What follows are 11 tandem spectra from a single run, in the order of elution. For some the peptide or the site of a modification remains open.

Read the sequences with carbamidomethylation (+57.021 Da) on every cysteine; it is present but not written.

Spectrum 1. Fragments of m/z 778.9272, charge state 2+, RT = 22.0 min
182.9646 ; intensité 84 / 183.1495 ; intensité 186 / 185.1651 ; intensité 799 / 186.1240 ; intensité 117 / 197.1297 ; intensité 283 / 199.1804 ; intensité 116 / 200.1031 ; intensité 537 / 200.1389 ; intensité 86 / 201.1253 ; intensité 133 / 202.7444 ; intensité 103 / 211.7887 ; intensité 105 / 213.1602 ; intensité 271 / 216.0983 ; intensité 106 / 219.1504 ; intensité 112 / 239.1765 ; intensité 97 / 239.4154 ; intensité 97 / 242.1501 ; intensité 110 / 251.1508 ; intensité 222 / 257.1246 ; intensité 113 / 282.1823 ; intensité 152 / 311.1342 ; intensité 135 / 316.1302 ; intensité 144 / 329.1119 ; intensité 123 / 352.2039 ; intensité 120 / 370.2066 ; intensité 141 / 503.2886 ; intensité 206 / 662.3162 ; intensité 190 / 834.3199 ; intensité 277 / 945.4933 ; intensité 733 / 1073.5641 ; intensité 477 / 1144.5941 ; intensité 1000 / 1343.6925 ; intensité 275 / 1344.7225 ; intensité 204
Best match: IVAQAQAEIEAERK isolated at M+1 - 0.90
Modified residues: none; Matched intensity: 57%; Cleavages seen: 5 of 13
Assigned peaks: 185.1651 -> a2, 200.1031 -> int(AQ), 213.1602 -> b2, 370.2066 -> int(VAQA), 503.2886 -> y4, 945.4933 -> y8, 1073.5641 -> y9, 1144.5941 -> y10, 1343.6925 -> y12

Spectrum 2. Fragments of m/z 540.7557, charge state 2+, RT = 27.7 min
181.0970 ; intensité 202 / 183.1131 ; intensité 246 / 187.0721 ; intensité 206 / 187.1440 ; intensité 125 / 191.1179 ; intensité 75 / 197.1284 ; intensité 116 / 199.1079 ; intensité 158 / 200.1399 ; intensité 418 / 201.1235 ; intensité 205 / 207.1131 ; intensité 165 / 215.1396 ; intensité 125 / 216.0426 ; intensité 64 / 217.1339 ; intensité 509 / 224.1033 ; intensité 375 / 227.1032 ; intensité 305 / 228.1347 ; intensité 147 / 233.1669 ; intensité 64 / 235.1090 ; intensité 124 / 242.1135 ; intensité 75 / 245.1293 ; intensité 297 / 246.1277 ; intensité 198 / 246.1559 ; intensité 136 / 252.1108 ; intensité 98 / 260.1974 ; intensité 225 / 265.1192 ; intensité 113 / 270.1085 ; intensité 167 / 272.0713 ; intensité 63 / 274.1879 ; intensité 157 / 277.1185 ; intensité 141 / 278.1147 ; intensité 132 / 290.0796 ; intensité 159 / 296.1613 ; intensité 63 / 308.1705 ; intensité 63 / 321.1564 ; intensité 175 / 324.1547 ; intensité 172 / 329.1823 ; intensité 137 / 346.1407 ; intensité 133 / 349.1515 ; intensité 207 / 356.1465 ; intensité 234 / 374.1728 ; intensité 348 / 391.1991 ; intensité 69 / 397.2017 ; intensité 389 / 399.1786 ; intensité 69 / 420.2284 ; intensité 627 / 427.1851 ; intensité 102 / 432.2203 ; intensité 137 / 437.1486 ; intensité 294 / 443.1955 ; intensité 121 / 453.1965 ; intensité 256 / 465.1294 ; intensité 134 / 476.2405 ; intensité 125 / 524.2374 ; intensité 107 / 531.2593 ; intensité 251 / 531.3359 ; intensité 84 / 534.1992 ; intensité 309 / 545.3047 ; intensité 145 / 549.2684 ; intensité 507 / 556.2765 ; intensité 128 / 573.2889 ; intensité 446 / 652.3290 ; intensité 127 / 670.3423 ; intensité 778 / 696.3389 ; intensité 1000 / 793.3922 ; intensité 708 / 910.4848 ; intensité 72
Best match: EGTPFECLK - 0.99
Modified residues: only the fixed ones; Matched intensity: 37%; Cleavages seen: 7 of 8; Termini: one end was not made by the enzyme
Assigned peaks: 187.0721 -> b2, 260.1974 -> y2, 270.1085 -> b3-H2O, 374.1728 -> int(PFE), 397.2017 -> y6^2+, 420.2284 -> y3, 437.1486 -> int(FEC), 476.2405 -> y8^2+, 531.2593 -> y4-H2O, 534.1992 -> int(PFEC), 549.2684 -> y4, 696.3389 -> y5, 793.3922 -> y6

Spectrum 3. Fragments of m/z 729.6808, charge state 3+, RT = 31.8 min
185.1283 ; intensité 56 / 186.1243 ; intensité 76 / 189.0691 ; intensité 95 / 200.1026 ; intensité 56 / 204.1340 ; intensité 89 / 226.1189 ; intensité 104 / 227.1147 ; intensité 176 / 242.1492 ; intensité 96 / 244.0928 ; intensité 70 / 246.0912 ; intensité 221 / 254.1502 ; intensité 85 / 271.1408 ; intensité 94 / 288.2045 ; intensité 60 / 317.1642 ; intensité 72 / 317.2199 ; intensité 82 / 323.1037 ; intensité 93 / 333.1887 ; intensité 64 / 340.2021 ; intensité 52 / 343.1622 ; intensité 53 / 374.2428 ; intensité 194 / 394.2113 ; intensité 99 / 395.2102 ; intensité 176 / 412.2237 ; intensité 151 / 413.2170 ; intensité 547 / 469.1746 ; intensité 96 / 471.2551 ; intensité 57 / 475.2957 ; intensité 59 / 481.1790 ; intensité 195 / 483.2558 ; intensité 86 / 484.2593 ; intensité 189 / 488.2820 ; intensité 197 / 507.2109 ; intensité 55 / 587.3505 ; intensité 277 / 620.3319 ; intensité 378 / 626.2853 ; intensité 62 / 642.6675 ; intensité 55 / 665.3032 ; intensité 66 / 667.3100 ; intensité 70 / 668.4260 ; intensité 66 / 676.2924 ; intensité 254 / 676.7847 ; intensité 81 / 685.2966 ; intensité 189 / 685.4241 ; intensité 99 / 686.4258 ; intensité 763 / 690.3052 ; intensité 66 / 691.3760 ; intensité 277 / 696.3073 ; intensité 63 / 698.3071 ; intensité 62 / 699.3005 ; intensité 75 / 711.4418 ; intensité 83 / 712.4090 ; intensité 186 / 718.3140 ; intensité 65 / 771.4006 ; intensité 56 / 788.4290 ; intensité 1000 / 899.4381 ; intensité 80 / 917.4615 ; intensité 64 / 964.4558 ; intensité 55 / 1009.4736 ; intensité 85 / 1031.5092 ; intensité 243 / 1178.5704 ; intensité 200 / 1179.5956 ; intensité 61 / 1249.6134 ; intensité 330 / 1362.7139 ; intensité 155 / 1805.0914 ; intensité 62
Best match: MGGVGNDGHIAFNEPASSLASR - 0.99
Modified residues: none; Matched intensity: 34%; Cleavages seen: 11 of 21; Termini: one end was not made by the enzyme
Assigned peaks: 189.0691 -> b2, 246.0912 -> b3, 271.1408 -> int(VGN), 333.1887 -> y3, 343.1622 -> int(PASS), 620.3319 -> y6, 691.3760 -> y7, 771.4006 -> y8-NH3, 788.4290 -> y8, 917.4615 -> y9, 1031.5092 -> y10, 1178.5704 -> y11, 1249.6134 -> y12, 1362.7139 -> y13

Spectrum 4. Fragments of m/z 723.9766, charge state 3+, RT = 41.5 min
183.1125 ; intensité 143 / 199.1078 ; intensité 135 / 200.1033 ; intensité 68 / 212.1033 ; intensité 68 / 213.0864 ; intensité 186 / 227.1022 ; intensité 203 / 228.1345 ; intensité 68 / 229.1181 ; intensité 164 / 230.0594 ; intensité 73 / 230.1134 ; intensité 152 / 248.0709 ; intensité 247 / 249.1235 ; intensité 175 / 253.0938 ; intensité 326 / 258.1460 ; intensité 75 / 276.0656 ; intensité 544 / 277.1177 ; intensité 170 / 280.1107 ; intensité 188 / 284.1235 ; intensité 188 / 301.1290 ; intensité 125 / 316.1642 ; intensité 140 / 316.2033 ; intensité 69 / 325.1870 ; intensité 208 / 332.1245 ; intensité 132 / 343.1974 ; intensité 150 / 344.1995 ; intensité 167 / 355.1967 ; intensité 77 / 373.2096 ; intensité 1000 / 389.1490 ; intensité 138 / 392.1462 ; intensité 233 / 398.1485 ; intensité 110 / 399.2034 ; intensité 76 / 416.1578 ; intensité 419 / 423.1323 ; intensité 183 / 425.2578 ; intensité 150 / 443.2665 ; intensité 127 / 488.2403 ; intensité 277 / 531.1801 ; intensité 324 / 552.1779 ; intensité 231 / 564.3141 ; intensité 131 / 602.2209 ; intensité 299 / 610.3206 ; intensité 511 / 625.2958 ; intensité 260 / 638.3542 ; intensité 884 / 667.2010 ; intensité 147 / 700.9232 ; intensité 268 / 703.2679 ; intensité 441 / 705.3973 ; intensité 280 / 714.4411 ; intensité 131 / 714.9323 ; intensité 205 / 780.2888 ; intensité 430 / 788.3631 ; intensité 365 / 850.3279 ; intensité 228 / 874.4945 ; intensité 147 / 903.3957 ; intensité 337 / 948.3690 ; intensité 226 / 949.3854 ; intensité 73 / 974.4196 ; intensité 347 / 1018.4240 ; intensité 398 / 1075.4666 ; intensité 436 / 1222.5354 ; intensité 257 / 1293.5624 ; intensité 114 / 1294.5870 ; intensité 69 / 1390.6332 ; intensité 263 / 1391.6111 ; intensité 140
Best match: IN(+0.98)CFEDPAFTADYHDPEK - 0.98
Modified residues: deamidation on N2; Matched intensity: 44%; Cleavages seen: 12 of 17
Assigned peaks: 229.1181 -> b2, 258.1460 -> y2-H2O, 284.1235 -> int(DPA), 316.1642 -> int(PAF), 355.1967 -> y3-H2O, 373.2096 -> y3, 389.1490 -> b3, 392.1462 -> int(FED), 416.1578 -> int(DYH), 423.1323 -> int(N(+0.98)CF), 488.2403 -> y4, 531.1801 -> int(DYHD), 552.1779 -> int(N(+0.98)CFE), 625.2958 -> y5, 780.2888 -> b6, 788.3631 -> y6, 903.3957 -> y7, 948.3690 -> b8, 974.4196 -> y8, 1075.4666 -> y9, 1222.5354 -> y10, 1293.5624 -> y11, 1390.6332 -> y12

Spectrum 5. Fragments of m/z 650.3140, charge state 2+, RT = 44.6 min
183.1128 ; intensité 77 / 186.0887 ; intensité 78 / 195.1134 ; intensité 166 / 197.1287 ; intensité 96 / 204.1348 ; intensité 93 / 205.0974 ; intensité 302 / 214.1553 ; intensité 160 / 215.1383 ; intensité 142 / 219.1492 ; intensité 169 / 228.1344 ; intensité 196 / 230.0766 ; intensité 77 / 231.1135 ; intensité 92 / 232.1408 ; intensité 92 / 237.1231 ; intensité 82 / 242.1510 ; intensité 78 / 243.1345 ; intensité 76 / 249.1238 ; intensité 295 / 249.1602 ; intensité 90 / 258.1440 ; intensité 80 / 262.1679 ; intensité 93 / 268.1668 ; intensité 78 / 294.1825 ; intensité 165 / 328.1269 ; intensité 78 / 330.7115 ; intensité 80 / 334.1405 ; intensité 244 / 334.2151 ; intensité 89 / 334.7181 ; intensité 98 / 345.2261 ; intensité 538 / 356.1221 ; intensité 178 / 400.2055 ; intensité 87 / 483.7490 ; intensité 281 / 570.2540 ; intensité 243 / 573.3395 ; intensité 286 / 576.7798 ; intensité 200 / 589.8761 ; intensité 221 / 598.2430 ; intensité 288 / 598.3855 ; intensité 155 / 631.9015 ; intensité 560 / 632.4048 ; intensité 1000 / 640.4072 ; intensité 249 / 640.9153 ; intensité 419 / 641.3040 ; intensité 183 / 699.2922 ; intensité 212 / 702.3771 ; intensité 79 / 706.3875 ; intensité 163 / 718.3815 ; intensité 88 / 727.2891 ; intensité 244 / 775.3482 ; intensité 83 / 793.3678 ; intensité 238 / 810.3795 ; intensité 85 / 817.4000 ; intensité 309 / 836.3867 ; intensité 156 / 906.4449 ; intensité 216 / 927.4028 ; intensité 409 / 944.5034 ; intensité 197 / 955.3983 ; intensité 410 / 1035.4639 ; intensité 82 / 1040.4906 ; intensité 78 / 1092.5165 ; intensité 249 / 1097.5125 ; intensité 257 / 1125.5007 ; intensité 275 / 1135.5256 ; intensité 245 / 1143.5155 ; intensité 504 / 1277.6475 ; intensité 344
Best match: FGEIEEVELGR and a sodium ion in place of a proton (+21.982 Da), position not fixed by the fragments - 0.90
Assigned peaks: 205.0974 -> b2, 232.1408 -> y2, 328.1269 -> a3, 345.2261 -> y3, 356.1221 -> b3, 570.2540 -> a5, 573.3395 -> y5, 576.7798 -> y10^2+, 598.2430 -> b5, 641.3040 -> precursor-H2O^2+, 699.2922 -> a6, 702.3771 -> y6, 727.2891 -> b6, 927.4028 -> a8, 944.5034 -> y8, 955.3983 -> b8, 1097.5125 -> a10, 1125.5007 -> b10, 1135.5256 -> y10-NH3

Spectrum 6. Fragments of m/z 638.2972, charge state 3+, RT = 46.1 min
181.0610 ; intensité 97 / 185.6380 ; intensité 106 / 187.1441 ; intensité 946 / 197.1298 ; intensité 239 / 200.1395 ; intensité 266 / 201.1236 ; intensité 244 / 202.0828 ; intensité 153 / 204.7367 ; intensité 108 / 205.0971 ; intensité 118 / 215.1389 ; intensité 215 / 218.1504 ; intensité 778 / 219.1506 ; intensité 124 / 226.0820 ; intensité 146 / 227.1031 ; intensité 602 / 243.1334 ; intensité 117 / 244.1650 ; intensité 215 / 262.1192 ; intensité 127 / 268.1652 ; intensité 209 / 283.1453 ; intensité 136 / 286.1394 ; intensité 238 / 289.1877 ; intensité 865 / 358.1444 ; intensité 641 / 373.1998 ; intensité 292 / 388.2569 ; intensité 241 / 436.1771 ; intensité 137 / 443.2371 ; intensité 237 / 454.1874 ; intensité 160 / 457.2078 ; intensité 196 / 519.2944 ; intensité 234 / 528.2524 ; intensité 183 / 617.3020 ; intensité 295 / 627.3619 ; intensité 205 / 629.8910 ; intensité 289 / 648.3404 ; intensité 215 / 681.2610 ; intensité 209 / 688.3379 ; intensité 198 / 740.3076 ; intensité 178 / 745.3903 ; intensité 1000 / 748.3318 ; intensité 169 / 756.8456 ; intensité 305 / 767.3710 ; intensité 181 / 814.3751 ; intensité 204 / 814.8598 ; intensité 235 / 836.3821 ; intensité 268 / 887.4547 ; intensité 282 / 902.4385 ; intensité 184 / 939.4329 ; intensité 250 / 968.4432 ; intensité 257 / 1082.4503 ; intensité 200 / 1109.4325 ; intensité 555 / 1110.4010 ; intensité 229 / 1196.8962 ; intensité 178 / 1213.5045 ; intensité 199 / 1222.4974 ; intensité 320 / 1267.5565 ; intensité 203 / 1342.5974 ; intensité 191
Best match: ATIDGLENMNSPEMVAAK with a sodium ion in place of a proton (+21.982 Da); the site is not settled - 0.90
Assigned peaks: 200.1395 -> y2-H2O, 201.1236 -> y2-NH3, 218.1504 -> y2, 268.1652 -> b3-H2O, 286.1394 -> int(IDG), 289.1877 -> y3, 358.1444 -> int(PEM), 373.1998 -> y7^2+, 388.2569 -> y4, 519.2944 -> y5, 528.2524 -> int(PEMVA), 648.3404 -> y6, 745.3903 -> y7, 748.3318 -> y14-NH3^2+, 756.8456 -> y14^2+, 836.3821 -> b8

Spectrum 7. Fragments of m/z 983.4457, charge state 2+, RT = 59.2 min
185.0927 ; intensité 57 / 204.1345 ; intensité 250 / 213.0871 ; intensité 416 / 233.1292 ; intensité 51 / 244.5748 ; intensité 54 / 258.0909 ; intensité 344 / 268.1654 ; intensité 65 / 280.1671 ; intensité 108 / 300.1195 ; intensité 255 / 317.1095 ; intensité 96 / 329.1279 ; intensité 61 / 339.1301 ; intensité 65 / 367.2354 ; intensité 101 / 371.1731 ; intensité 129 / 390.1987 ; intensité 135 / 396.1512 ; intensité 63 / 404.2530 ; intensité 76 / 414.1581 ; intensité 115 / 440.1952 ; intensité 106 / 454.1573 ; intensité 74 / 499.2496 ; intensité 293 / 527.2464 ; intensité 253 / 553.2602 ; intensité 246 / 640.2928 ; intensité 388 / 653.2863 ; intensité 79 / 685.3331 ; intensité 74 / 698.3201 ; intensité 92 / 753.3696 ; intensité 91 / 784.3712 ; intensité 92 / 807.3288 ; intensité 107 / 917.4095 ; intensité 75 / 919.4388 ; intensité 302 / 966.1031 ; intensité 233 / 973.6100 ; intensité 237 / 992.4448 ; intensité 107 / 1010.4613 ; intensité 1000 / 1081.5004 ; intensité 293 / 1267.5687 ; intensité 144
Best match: GNPDSGGIWAPCLSYADGK isolated at M+1 - 0.90
Modified residues: only the fixed ones; Matched intensity: 65%; Cleavages seen: 8 of 18
Assigned peaks: 185.0927 -> int(PD-CO), 204.1345 -> y2, 213.0871 -> int(PD), 258.0909 -> int(PC), 300.1195 -> int(PDS), 317.1095 -> int(DSGG), 329.1279 -> int(APC), 371.1731 -> int(PCL), 390.1987 -> y4, 454.1573 -> b5-NH3, 527.2464 -> int(PDSGGI), 553.2602 -> y5, 640.2928 -> y6, 753.3696 -> y7, 992.4448 -> y9-H2O, 1010.4613 -> y9, 1081.5004 -> y10, 1267.5687 -> y11

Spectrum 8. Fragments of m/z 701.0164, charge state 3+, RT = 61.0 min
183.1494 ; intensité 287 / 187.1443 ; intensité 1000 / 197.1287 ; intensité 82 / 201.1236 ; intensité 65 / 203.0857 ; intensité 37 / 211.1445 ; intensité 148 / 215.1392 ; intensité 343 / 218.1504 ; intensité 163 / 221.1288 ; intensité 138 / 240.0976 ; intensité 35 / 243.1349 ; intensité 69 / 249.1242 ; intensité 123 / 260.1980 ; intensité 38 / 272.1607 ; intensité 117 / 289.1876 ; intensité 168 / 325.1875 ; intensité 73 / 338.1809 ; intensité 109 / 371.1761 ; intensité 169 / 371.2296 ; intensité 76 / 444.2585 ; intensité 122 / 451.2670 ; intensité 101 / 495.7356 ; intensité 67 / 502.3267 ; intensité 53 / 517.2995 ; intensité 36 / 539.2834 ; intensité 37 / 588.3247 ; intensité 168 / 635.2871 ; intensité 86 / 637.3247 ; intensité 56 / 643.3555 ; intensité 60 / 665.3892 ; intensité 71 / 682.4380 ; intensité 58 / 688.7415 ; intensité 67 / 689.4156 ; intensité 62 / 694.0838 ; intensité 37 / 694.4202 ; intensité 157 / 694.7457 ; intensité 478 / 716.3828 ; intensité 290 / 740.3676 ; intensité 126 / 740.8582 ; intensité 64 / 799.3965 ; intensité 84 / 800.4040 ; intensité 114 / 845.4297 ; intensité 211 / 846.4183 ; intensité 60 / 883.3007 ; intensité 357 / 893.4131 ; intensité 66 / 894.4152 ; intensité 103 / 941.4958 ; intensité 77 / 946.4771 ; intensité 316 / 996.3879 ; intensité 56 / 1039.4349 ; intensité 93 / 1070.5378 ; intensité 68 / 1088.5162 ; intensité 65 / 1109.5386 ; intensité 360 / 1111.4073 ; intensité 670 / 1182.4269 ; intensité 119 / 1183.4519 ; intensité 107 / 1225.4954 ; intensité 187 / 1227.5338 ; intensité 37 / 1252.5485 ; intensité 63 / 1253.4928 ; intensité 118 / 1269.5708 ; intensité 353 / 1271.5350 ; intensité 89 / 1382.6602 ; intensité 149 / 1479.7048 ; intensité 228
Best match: TLFTGTPLCYTEGAHLYR isolated at M+1 - 0.99
Modified residues: only the fixed ones; Matched intensity: 49%; Cleavages seen: 11 of 17
Assigned peaks: 183.1494 -> int(PL-CO), 187.1443 -> a2, 197.1287 -> b2-H2O, 211.1445 -> int(PL), 215.1392 -> b2, 221.1288 -> int(FT-CO), 249.1242 -> int(FT), 338.1809 -> y2, 371.1761 -> int(PLC), 451.2670 -> y3, 588.3247 -> y4, 635.2871 -> y10^2+, 716.3828 -> y6, 845.4297 -> y7, 946.4771 -> y8, 1109.5386 -> y9, 1252.5485 -> y10-NH3, 1269.5708 -> y10, 1382.6602 -> y11, 1479.7048 -> y12

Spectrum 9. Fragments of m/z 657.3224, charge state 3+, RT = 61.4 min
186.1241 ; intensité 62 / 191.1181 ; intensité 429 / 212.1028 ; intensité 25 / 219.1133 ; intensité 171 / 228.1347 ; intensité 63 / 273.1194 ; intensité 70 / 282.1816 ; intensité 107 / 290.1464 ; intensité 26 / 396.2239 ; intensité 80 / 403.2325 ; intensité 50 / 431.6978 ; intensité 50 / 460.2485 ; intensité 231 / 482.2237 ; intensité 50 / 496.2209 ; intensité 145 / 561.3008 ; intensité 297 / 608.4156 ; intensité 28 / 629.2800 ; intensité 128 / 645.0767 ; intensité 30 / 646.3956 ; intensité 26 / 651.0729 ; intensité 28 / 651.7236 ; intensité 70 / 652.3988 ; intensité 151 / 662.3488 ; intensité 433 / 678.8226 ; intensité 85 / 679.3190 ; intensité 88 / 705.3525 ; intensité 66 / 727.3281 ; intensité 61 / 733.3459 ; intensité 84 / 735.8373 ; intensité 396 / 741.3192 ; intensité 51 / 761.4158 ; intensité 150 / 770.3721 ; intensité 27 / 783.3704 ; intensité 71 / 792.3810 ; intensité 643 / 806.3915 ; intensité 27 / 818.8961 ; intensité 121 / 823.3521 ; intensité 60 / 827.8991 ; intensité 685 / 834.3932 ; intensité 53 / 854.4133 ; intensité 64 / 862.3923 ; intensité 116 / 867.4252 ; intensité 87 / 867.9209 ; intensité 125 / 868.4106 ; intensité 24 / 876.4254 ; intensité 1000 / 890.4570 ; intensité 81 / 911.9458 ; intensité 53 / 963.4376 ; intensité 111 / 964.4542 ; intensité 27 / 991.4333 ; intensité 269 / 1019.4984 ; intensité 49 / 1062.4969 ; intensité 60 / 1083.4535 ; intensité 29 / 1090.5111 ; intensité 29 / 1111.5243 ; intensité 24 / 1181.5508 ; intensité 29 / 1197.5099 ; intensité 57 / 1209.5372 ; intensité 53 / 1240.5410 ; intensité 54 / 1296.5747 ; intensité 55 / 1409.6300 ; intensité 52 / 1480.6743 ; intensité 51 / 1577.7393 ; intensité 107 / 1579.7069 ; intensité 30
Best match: FAPALNVSEEEVTTGLDR, carrying a sodium ion in place of a proton (+21.982 Da) at an undetermined site - 0.90
Assigned peaks: 191.1181 -> a2, 219.1133 -> b2, 228.1347 -> int(LN), 273.1194 -> y2-NH3, 282.1816 -> int(PAL), 290.1464 -> y2, 396.2239 -> int(PALN), 403.2325 -> y3, 460.2485 -> y4, 561.3008 -> y5, 629.2800 -> y11^2+, 662.3488 -> y6, 678.8226 -> y12^2+, 679.3190 -> y12^2+ M+1, 727.3281 -> y13-NH3^2+, 735.8373 -> y13^2+, 761.4158 -> y7, 783.3704 -> y14-H2O^2+, 792.3810 -> y14^2+, 818.8961 -> y15-H2O^2+, 827.8991 -> y15^2+, 867.4252 -> y16-H2O^2+, 867.9209 -> y16-NH3^2+, 876.4254 -> y16^2+, 890.4570 -> y8, 911.9458 -> y17^2+, 1019.4984 -> y9, 1062.4969 -> b10-H2O, 1181.5508 -> a11, 1209.5372 -> b11, 1240.5410 -> y11-NH3

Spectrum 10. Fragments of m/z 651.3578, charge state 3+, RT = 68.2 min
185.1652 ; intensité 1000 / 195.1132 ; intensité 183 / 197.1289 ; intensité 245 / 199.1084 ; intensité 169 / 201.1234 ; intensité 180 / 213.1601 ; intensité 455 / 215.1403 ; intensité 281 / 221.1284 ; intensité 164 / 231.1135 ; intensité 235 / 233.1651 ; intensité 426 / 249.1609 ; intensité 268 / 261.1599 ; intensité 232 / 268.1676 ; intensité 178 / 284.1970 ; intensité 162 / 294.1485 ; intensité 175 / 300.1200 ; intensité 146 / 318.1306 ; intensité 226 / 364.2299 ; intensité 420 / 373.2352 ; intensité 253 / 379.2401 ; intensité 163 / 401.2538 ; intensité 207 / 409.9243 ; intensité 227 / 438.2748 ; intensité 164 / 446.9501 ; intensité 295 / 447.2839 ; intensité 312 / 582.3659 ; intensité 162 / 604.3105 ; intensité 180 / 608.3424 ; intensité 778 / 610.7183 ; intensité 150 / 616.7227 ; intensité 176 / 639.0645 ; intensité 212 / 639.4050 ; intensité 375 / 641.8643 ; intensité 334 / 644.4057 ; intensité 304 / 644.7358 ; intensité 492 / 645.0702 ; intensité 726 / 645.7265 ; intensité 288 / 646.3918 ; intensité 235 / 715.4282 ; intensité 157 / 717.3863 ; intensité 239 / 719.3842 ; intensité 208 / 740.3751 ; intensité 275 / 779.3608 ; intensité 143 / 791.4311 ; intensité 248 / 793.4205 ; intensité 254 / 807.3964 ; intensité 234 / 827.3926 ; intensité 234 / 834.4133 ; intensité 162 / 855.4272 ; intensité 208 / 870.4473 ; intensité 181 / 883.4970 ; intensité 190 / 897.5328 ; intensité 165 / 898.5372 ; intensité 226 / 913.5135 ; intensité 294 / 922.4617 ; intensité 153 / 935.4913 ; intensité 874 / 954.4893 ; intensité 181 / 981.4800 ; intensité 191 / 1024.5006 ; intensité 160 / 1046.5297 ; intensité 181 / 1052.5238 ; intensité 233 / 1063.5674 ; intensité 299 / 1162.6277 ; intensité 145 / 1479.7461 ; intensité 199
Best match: none found

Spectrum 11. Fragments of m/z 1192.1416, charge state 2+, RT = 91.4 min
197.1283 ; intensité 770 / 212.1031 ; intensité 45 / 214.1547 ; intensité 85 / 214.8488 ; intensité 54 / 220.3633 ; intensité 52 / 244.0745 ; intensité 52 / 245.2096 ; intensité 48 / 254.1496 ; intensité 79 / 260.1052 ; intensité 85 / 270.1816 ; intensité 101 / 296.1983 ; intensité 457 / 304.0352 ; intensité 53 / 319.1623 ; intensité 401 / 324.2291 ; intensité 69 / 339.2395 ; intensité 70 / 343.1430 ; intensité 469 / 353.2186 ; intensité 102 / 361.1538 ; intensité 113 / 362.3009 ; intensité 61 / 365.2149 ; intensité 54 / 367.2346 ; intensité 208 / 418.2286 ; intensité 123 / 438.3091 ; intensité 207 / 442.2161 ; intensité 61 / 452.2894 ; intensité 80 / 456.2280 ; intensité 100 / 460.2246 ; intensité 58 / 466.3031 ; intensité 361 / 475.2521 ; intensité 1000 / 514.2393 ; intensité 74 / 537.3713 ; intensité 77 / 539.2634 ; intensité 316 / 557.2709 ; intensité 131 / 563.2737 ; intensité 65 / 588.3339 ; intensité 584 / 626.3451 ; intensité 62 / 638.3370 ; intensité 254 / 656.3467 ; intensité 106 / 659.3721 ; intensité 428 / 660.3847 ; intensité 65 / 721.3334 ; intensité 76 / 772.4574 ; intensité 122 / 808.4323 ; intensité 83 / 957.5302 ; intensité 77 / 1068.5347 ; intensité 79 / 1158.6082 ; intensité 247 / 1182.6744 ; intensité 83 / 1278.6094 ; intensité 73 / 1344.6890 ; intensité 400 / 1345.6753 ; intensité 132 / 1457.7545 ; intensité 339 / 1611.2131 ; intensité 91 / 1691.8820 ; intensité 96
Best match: LGVPVVCTVIGEGGSGGALAIGVGDK isolated at M+1 - 0.99
Modified residues: only the fixed ones; Matched intensity: 75%; Cleavages seen: 13 of 25
Assigned peaks: 197.1283 -> int(VP), 254.1496 -> int(GVP), 260.1052 -> int(VC), 270.1816 -> b3, 296.1983 -> int(VPV), 319.1623 -> y3, 339.2395 -> a4, 343.1430 -> int(VCT-H2O), 353.2186 -> int(GVPV), 361.1538 -> int(VCT), 367.2346 -> b4, 418.2286 -> y4, 438.3091 -> a5, 456.2280 -> int(PVVC), 460.2246 -> int(VVCT), 466.3031 -> b5, 475.2521 -> y5, 588.3339 -> y6, 656.3467 -> int(PVVCTV), 659.3721 -> y7, 772.4574 -> y8, 808.4323 -> b8-H2O, 957.5302 -> y11, 1158.6082 -> y14, 1344.6890 -> y16, 1457.7545 -> y17

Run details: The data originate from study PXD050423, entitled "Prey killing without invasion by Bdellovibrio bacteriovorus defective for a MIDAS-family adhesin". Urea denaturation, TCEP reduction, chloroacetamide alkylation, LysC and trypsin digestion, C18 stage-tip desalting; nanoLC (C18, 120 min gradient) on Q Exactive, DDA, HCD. Experimental condition: organism: Escherichia coli prey with Bdellovibrio bacteriovorus predator; strain: B. bacteriovorus HD100 Δbd0875 on E. coli S17-1; material: empty bdelloplasts enriched by Percoll gradient; genotype: predator deletion of bd0875 (MIDAS adhesin). Enzyme used for proteolysis: trypsin. Acquired on Q Exactive with HCD.